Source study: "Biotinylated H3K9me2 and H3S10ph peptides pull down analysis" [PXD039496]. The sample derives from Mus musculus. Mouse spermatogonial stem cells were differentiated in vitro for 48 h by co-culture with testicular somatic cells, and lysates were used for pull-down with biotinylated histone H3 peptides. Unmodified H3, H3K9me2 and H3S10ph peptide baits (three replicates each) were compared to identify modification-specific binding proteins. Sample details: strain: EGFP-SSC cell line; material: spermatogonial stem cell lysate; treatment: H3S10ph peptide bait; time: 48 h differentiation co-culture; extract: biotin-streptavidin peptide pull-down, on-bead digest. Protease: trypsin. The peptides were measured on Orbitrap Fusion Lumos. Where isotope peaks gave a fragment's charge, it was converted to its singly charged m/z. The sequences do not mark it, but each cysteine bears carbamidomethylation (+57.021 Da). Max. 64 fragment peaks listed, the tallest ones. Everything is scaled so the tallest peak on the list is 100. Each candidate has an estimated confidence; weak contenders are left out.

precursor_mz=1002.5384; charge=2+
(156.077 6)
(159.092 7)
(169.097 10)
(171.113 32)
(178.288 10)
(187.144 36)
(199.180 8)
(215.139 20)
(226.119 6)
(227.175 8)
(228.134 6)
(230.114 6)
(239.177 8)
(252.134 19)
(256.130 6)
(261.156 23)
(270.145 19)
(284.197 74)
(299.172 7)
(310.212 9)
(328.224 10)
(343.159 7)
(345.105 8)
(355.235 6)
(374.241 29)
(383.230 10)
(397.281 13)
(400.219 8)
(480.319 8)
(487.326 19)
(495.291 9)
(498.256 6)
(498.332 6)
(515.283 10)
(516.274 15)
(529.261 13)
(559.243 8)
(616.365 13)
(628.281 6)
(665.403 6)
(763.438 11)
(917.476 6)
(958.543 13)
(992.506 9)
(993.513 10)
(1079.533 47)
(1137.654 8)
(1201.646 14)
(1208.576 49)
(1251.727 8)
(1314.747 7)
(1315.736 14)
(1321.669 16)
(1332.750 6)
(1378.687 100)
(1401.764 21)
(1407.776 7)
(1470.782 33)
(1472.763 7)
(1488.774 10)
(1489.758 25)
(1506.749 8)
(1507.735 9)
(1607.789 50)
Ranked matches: {"AVLLTQGLESNDFEILNK": "confident, 99%"}
Formula: C89H146N22O30; Mass error: +2.4 ppm; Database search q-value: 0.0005; From protein: WD repeat-containing protein 43 (Wdr43, Q6ZQL4); Precursor neutral mass: 2003.062 Da; Peptide ends: one end was not made by the enzyme
Annotation: 171.113 b2, 187.144 LT-CO internal, 199.180 LL-CO internal, 215.139 LT internal, 227.175 LL internal, 228.134 LN internal, 230.114 TQ internal, 261.156 y2, 284.197 b3, 299.172 QGL internal, 310.212 LLT-H2O internal, 328.224 LLT internal, 374.241 y3, 397.281 b4, 400.219 LTQG internal, 480.319 b5-H2O, 487.326 y4, 498.332 b5, 616.365 y5, 665.403 b7-H2O, 763.438 y6, 917.476 y16++, 992.506 y8, 993.513 y8 iso1, 1079.533 y9, 1208.576 y10, 1321.669 y11, 1378.687 y12, 1506.749 y13, 1607.789 y14